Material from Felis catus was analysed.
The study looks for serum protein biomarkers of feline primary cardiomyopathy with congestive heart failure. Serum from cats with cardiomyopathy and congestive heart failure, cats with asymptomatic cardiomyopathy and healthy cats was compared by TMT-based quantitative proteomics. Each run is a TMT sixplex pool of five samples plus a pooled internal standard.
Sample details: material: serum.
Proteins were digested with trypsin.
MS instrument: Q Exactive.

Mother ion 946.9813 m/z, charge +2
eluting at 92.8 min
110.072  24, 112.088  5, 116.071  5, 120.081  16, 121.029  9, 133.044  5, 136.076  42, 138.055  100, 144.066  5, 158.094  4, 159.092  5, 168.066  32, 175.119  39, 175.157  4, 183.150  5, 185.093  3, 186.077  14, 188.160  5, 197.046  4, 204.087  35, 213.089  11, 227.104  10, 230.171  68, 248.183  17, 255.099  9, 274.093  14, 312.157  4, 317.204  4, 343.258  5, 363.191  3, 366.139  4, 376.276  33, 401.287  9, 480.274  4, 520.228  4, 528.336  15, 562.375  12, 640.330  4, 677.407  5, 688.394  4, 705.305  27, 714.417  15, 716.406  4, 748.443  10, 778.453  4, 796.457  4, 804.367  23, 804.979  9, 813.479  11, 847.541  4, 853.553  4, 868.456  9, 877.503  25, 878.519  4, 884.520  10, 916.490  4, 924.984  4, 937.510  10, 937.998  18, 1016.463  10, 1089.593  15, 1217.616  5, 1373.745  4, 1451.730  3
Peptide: unassigned
Measured neutral mass: 1891.948 Da